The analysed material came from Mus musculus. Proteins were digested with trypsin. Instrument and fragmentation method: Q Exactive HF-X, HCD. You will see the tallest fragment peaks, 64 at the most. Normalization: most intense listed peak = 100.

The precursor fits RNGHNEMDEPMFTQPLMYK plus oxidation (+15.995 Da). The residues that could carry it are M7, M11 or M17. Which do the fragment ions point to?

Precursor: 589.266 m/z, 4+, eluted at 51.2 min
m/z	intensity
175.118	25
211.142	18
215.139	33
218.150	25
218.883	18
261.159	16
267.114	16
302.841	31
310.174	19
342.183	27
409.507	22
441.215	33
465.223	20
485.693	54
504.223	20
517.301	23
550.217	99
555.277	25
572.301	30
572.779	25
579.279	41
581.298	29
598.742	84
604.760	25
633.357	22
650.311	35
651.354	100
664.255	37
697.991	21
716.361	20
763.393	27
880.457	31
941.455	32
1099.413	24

Ion evidence (b(8) 2+ at 485.693, b(9) 2+ at 550.217 and b(10) 2+ at 598.742) fits M7, not M11. Looking at b(9) 2+ at 550.217, b(10) 2+ at 598.742 and y(5) at 651.354, the match is with M7, not with M17. The site is M7: RNGHNEM(ox)DEPMFTQPLMYK.

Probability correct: 99%
Peak labels: 651.354 -> y(5), 550.217 -> b(9) 2+, 598.742 -> b(10) 2+, 485.693 -> b(8) 2+, 579.279 -> b(5), 664.255 -> b(11) 2+, 441.215 -> y(3), 880.457 -> y(7), 342.183 -> internal PLM, 1099.413 -> b(9), 465.223 -> b(4), 310.174 -> y(2), 211.142 -> internal PL